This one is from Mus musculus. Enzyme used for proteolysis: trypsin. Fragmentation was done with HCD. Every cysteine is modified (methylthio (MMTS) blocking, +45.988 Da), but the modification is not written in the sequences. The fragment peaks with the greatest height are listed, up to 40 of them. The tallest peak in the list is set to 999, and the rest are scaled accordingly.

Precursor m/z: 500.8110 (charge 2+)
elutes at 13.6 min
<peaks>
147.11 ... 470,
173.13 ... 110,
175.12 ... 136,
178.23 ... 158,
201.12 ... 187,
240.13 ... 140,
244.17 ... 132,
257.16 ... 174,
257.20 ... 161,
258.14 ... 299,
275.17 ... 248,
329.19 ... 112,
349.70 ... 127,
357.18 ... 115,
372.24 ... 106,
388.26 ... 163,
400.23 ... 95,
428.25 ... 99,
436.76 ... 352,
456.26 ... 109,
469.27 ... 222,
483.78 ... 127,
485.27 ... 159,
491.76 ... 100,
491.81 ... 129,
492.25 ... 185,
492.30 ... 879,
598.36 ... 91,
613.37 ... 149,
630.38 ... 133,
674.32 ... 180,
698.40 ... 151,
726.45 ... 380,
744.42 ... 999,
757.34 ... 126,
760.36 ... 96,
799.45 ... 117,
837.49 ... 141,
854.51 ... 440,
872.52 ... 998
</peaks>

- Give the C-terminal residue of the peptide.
  Lysine (K).

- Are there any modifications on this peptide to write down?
  No, none.

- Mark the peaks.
  y1+ +K at 147.11 | y2+ +Q at 275.17 | y3+ +L at 388.26 | y5+ +EL at 630.38 | y6+ +N at 744.42 | y7+ +K at 872.52 | y7++ at 436.76 | b2+ +KK at 257.20 | b5+ +NEL at 613.37 | b6+ +L at 726.45 | b7+ +Q at 854.51 | y2-H2O+ at 257.16 | y2-NH3+ at 258.14 | y7-NH3++ at 428.25 | b7-NH3+ at 837.49 | precursor-H2O++ at 491.81 | precursor-NH3++ at 492.30 | int NEL at 357.18 | int KNEL at 485.27

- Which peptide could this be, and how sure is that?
  KKNELLQK, probability 0.99

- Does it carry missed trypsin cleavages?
  Count: 2. Location: after K1 and K2.

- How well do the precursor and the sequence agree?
  m/z (calc) = 500.8111; error = -0.2 ppm.